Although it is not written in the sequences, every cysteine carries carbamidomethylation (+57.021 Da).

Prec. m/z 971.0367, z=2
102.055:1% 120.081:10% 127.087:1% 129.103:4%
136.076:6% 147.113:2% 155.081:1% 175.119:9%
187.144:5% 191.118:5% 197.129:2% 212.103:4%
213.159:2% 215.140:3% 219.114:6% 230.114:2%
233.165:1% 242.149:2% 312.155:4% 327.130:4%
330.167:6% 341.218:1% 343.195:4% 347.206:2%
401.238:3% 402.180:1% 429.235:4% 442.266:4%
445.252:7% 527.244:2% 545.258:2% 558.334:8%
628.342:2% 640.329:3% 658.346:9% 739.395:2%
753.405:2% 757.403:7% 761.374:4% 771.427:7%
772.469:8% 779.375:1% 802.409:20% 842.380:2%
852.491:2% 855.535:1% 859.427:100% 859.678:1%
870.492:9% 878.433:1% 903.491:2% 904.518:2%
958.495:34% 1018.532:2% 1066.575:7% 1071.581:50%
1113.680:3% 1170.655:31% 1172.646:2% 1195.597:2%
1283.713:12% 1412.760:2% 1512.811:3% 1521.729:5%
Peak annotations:
175.119 y1
347.206 y3
802.409 y7
859.427 y8
958.495 y9
1071.581 y10
1170.655 y11
215.140 b2
330.167 b3
429.235 b4
658.346 b6
771.427 b7
870.492 b8
197.129 b2-H2O
312.155 b3-H2O
640.329 b6-H2O
753.405 b7-H2O
852.491 b8-H2O
187.144 a2
401.238 a4
127.087 internal GP-CO
155.081 internal GP
212.103 internal TQ-H2O
213.159 internal LV
230.114 internal TQ
242.149 internal QL
341.218 internal QLV
442.266 internal VTQL
527.244 internal PTQEA
102.055 imm(E)
Putative peptide: ITDVTQLVLVGPTQEATR
Probability: 0.99
Modified residues: none
Molecular formula: C84H145N23O29
Precursor error: +0.5 ppm
Explained intensity: 71%
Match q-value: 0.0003
Species: Trypanosoma brucei
Order taken from the database: I1-T2, T5-Q6, P12-E15, A16-T17

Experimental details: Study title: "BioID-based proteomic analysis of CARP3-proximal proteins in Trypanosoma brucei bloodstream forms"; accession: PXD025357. The sample comes from Trypanosoma brucei. The sample: material: cells; time: bloodstream form. The peptides come from proteins digested with trypsin. MS used: Q Exactive. Fragments with a clear isotope pattern were recalculated as singly charged ions.